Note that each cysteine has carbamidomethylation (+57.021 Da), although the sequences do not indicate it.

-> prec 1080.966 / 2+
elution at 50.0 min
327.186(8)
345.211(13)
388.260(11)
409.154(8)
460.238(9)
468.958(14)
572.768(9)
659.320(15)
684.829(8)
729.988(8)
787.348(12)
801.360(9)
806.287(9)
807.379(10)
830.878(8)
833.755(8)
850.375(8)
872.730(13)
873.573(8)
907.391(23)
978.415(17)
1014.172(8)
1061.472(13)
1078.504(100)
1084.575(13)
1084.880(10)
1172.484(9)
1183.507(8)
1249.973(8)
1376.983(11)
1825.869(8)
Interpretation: SLSELEM[+15.9949]FTEAGENM[+15.9949]DTPK, 0.90
PTMs: oxidation on M7 and oxidation on M15
Monoisotopic mass: 2159.9239 Da
Share of listed intensity explained: 21%
Bonds covered: 5 of 18
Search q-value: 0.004
Precursor neutral mass: 2159.917 Da
Residues the ladder does not order: S1-E6, M7-E10, G12-M15, T17-K19
Peak labels: 345.21: y3, 460.24: y4, 907.39: y8, 978.42: y9, 659.32: b6, 1183.51: b10

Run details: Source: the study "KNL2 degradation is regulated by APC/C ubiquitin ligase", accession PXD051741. Taxon: Arabidopsis thaliana. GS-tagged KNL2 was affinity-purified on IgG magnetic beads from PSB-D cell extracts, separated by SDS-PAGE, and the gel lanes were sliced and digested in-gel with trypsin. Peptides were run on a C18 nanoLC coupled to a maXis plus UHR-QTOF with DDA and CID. Experimental condition: extract: IgG bead affinity purification, in-gel tryptic digest. The proteins were cleaved with trypsin. Acquisition instrument: maXis.